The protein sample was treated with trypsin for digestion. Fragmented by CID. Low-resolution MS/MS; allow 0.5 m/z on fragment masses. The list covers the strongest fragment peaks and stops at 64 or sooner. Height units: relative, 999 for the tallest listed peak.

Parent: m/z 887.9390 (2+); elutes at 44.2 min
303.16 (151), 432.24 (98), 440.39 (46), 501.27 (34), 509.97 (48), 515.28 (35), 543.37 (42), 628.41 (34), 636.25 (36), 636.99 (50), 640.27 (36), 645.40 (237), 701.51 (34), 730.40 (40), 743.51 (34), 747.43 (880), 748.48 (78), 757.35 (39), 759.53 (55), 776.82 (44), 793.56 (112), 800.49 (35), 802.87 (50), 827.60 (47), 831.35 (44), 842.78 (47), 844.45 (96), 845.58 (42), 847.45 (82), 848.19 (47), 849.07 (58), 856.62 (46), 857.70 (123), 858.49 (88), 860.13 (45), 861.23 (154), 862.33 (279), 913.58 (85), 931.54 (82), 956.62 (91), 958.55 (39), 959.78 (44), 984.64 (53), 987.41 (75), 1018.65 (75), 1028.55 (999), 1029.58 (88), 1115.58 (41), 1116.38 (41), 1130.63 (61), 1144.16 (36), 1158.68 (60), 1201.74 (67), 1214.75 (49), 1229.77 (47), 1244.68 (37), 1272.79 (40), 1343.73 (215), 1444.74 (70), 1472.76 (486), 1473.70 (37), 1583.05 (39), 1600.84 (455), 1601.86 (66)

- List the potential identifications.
  AVSVEAAERDWEEKR (99%)

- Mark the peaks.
  303.16 (y2), 432.24 (y3), 509.97 (y7^2), 543.37 (y4-H2O), 628.41 (b7), 645.40 (y10^2), 730.40 (y5-NH3), 747.43 (y5), 748.48 (y5 M+1), 757.35 (b8), 759.53 (y12^2), 802.87 (y13^2), 844.45 (y6-H2O), 845.58 (y6-H2O M+1), 862.33 (y6), 913.58 (b9), 1018.65 (y7), 1028.55 (b10), 1029.58 (b10 M+1), 1130.63 (y8-NH3), 1214.75 (b11), 1343.73 (b12), 1444.74 (a13), 1472.76 (b13), 1473.70 (b13 M+1), 1600.84 (b14), 1601.86 (b14 M+1)